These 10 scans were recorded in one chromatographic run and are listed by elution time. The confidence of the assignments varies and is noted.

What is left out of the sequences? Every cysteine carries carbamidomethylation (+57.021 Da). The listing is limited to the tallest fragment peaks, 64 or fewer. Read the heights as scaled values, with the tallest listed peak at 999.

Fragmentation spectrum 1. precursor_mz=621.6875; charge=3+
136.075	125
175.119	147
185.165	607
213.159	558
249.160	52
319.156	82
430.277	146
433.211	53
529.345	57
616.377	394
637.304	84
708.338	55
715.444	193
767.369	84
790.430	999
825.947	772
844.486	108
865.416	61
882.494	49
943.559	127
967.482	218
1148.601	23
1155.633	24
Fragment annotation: 175.119 y1; 185.165 a2; 213.159 b2; 430.277 y4; 529.345 y5; 616.377 y6; 637.304 internal PGRNPD; 715.444 y7; 790.430 y15^2+; 825.947 y16^2+; 844.486 y8; 882.494 y17^2+; 943.559 y9; 1148.601 b11; 1155.633 y11
Top hit: VLAPGRNPDVEVSVALAR (99%)
Modified residues: none | Precursor error: +1.8 ppm | Bonds covered: 11 of 17 | Order not fixed by the main ion series: P4-N7, P8-D9, A15-A17

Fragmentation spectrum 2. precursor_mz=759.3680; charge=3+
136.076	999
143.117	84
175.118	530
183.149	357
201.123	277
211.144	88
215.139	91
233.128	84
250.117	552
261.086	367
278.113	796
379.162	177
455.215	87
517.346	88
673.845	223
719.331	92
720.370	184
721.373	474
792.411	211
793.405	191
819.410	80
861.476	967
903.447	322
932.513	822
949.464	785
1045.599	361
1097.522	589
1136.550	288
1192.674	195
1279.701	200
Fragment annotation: 136.076 immonium Y; 175.118 y1; 215.139 internal TL; 250.117 a2; 261.086 b2-NH3; 278.113 b2; 379.162 b3; 517.346 y4; 819.410 y16^2+; 861.476 y8; 932.513 y9; 949.464 y18^2+; 1045.599 y10; 1192.674 y11; 1279.701 y12
Top hit: NYTPYDGDASFLAGATDKTLR (99%)
Modified residues: none | Precursor error: +2.8 ppm | Bonds covered: 10 of 20 | Order not fixed by the main ion series: N1-Y2, P4-Y5, D6-A9, G14-D17, K18-L20

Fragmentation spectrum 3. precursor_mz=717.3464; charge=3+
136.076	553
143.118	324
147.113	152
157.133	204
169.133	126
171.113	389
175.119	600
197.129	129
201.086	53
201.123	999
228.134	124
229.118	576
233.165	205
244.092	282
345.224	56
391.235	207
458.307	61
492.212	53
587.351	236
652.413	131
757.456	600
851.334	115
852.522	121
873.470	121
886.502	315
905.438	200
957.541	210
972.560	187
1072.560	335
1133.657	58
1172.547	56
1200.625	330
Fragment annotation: 175.119 y1; 345.224 y3; 458.307 y4; 492.212 b5; 587.351 y5; 757.456 y7; 851.334 b8; 886.502 y8; 957.541 y9; 1072.560 y10; 1200.625 y11
Top hit: M(+15.99)GSTVCQAVQDAEGLELVAR (99%)
Modified residues: oxidation on M1 | Precursor error: +1.4 ppm | Bonds covered: 11 of 19 | Order not fixed by the main ion series: M1-V5, C6-A8, G14-L15, V18-A19

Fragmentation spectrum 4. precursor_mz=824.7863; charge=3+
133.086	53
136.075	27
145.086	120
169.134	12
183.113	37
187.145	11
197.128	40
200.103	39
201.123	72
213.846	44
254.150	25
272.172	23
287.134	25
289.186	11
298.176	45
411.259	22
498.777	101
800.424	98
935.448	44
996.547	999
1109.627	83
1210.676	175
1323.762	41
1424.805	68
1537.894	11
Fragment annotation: 136.075 immonium Y; 169.134 internal PV-CO; 183.113 b2-H2O; 197.128 internal PV; 200.103 internal AQ; 201.123 b2; 254.150 b3-H2O; 272.172 y2; 287.134 internal SAQ; 411.259 internal TIPV; 498.777 y9^2+; 800.424 y7; 935.448 b9; 996.547 y9; 1109.627 y10; 1210.676 y11; 1323.762 y12; 1424.805 y13; 1537.894 y14
Top hit: ISAQYTDGVLTLTIPVAEEAKPR (90%)
Modified residues: none | Precursor error: +4.0 ppm | Bonds covered: 9 of 22 | Order not fixed by the main ion series: I1-S2, A3-V9, P15-V16, A17-K21, P22-R23

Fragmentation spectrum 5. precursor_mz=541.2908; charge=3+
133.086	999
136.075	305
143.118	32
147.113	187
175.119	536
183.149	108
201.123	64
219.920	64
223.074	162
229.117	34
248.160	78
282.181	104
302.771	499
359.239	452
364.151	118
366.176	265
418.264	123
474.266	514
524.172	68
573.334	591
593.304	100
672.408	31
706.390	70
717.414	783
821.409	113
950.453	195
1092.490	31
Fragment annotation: 175.119 y1; 201.123 a2; 229.117 b2; 359.239 y3; 366.176 b3; 474.266 y4; 573.334 y5; 593.304 b5; 672.408 y6; 706.390 b6; 821.409 b7; 950.453 b8
Top hit: DLHLNLDEVVDIAR (99%)
Modified residues: none | Precursor error: +2.1 ppm | Bonds covered: 10 of 13 | Order not fixed by the main ion series: D1-L2, L4-N5, I12-A13

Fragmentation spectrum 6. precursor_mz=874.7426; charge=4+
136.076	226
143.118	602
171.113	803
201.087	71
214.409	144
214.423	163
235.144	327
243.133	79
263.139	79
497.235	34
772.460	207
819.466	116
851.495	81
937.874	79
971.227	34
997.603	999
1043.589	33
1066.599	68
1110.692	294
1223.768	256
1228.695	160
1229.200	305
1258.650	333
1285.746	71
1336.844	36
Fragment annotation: 143.118 a2; 171.113 b2; 201.087 internal AE; 243.133 internal LE; 772.460 y7; 819.466 y22^3+; 937.874 y25^3+; 997.603 y9; 1110.692 y10; 1223.768 y11; 1228.695 y22^2+; 1229.200 y22^2+ 13C; 1336.844 y12
Top hit: VAEGTQVLELPFKGDDITM(+15.99)VLILPKPEKSLAK (90%)
Modified residues: oxidation on M19 | Precursor error: +2.9 ppm | Bonds covered: 8 of 31 | Order not fixed by the main ion series: V1-A2, E3-V7, L8-L10, P11-V20, P24-K25, P26-K32

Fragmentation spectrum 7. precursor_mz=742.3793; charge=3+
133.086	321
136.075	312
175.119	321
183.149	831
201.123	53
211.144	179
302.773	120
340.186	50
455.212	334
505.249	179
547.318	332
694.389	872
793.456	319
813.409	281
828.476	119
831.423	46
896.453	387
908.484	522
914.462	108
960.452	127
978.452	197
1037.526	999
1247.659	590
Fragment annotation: 175.119 y1; 183.149 internal PI-CO; 211.144 internal PI; 340.186 internal PIE; 455.212 internal PIED; 547.318 y5; 694.389 y6; 793.456 y7; 908.484 y8; 1037.526 y9; 1247.659 y11
Top hit: DMDKPFLMPIEDVFTITGR (90%)
Modified residues: none | Precursor error: +11.3 ppm | Bonds covered: 7 of 18 | Order not fixed by the main ion series: D1-M8, P9-I10, T15-G18

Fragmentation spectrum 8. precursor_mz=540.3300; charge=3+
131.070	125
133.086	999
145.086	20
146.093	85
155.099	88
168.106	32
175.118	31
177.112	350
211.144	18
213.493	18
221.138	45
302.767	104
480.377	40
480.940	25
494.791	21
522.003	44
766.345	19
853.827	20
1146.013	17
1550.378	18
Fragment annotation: no ion series assigned
Top hit: no reliable match

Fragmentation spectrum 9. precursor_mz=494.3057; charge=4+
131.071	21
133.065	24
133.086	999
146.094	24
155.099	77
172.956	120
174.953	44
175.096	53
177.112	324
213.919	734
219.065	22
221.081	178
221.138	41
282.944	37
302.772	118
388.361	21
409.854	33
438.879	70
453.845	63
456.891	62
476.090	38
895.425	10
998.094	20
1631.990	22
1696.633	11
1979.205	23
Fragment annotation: no ion series assigned
Top hit: not identified

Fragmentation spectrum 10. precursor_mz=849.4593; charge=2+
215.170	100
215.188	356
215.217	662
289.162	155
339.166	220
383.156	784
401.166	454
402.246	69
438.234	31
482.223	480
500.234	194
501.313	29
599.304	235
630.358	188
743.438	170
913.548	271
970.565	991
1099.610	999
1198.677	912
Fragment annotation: no ion series assigned
Top hit: unassigned

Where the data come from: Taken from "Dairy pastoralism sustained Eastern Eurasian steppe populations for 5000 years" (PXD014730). Ancient dental calculus from individuals at archaeological sites in the Eastern Eurasian steppe was analysed by shotgun proteomics to detect dietary milk proteins. The aim was to date the onset of ruminant and horse dairying across about 5000 years. Sample conditions: organism: Homo sapiens (ancient); material: dental calculus; extract: demineralized, SP3 protein extraction. Digestion protease: trypsin. The data come from Q Exactive.